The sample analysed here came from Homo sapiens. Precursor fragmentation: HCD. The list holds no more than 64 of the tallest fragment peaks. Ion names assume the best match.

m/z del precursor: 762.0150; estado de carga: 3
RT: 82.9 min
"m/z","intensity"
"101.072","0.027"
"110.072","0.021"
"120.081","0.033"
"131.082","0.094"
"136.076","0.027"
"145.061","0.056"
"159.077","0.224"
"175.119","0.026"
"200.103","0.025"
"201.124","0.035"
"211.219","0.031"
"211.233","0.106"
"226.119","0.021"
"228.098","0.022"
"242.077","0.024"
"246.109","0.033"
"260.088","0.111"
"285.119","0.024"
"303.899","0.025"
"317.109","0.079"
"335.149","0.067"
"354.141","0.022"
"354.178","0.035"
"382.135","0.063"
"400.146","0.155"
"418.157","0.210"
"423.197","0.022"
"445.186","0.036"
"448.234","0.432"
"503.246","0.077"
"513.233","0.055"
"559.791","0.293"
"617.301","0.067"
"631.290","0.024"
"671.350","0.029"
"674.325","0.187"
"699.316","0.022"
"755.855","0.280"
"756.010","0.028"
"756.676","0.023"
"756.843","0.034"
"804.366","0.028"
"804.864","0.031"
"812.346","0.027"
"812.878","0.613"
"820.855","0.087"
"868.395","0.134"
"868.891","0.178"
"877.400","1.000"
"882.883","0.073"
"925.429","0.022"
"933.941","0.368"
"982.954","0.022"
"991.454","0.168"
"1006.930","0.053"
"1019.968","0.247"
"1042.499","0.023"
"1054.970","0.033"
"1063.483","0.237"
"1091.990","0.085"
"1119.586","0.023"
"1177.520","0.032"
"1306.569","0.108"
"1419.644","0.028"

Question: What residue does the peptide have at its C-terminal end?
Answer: Leucine or isoleucine, written L/I.

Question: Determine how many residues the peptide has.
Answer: 20 residues long.

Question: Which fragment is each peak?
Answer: 448.234 (y3), 559.791 (y9++), 617.301 (y10++), 674.325 (y11++), 755.855 (y12++), 812.878 (y13++), 877.400 (y14++), 933.941 (y15++), 991.454 (y16++), 1019.968 (y17++), 1063.483 (y18++), 1091.990 (y19++), 159.077 (b2), 246.109 (b3), 418.157 (b5), 804.366 (y13-NH3++), 868.395 (y14-H2O++), 868.891 (y14-NH3++), 925.429 (y15-NH3++), 1054.970 (y18-NH3++), 228.098 (b3-H2O), 285.119 (b4-H2O), 400.146 (b5-H2O), 513.233 (b6-H2O), 131.082 (a2), 756.010 (parent-H2O+++), 145.061 (int. GS), 242.077 (int. SGD-H2O), 260.088 (int. SGD), 317.109 (int. GSGD), 101.072 (imm Q), 136.076 (imm Y), 804.864 (y13-NH3++ M+1)

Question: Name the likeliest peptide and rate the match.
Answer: TGSGDIENYNDATQVRDC[Carbamidomethyl]RL (almost certain)

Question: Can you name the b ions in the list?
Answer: b2, b3 and b5.

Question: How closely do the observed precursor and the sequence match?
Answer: That is an error of +2.0 ppm, since the calculated m/z is 762.0135.